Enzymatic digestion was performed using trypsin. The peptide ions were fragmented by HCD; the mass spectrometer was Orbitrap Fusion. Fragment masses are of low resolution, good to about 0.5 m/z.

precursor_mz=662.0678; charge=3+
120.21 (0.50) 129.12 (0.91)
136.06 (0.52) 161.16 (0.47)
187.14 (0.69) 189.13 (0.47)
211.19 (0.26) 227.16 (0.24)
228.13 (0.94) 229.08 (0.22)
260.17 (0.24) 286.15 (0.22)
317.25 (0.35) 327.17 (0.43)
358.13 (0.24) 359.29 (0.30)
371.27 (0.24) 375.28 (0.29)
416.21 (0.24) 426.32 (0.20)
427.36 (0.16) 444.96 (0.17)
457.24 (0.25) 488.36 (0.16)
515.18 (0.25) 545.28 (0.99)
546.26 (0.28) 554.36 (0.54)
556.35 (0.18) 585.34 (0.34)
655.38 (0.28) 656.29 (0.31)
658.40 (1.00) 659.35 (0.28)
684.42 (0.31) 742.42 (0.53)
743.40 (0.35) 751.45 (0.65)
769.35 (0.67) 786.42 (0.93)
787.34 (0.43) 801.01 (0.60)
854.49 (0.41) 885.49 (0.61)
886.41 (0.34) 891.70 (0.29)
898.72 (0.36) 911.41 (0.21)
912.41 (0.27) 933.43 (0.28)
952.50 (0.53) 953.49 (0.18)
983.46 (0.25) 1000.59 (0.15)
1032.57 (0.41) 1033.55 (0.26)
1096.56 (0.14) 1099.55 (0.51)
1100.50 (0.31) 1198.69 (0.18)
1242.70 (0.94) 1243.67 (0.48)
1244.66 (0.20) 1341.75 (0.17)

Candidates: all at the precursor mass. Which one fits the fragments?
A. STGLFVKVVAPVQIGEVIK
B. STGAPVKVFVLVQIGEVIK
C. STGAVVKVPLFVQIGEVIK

Choice C, STGAVVKVPLFVQIGEVIK.

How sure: 0.99
Peak annotations: imm. F = 120.21, y1-H2O = 129.12, a2 = 161.16, b2 = 189.13, y2 = 260.17, b4 = 317.25, y3 = 359.29, b5 = 416.21, y4 = 488.36, b6 = 515.18, y5 = 545.28, y5 isotope = 546.26, precursor-H2O+++ = 656.29, y6 = 658.40, y6 isotope = 659.35, b8 = 742.42, y7 = 786.42, y7 isotope = 787.34, y8 = 885.49, y8 isotope = 886.41, y17++ = 898.72, b10 = 952.50, b10 isotope = 953.49, y9 = 1032.57, y9 isotope = 1033.55, b11 = 1099.55, b11 isotope = 1100.50, b12 = 1198.69, y11 = 1242.70, y11 isotope = 1243.67, y12 = 1341.75